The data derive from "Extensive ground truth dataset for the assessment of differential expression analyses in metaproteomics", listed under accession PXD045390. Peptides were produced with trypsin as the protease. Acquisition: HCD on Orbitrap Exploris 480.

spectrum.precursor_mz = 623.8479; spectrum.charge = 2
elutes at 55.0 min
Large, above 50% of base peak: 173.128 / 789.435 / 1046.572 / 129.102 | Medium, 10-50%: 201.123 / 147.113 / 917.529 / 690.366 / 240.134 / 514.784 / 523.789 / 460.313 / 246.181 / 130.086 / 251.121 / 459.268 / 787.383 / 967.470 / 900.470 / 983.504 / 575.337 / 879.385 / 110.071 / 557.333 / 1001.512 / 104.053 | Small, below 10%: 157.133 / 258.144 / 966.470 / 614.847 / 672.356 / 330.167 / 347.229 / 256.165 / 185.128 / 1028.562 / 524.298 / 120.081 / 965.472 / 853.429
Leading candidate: SIEKVDDLTVK
ID confidence: very high, 99%
Competing matches: none
Mods: none
Formula: C54H95N13O20
Theoretical neutral mass: 1245.6816 Da
Share of listed intensity explained: 85%
Backbone bonds with an ion: 9 of 10
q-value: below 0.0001
Observed mass: 1245.681 Da
Residues whose order the peaks leave open: S1-I2
Peak annotations: {"y(1)-H2O": 129.102, "y(1)-NH3": 130.086, "y(1)": 147.113, "a(2)": 173.128, "b(2)": 201.123, "internal EK-H2O": 240.134, "y(2)": 246.181, "internal EK": 258.144, "b(3)": 330.167, "y(3)": 347.229, "y(8)^2": 459.268, "y(4)": 460.313, "y(9)-H2O^2": 514.784, "y(9)^2": 523.789, "b(5)": 557.333, "y(5)": 575.337, "parent-H2O^2": 614.847, "b(6)": 672.356, "y(6)": 690.366, "b(7)": 787.383, "y(7)": 789.435, "b(8)": 900.470, "y(8)": 917.529, "b(9)-H2O": 983.504, "b(9)": 1001.512, "y(9)-H2O": 1028.562, "y(9)": 1046.572}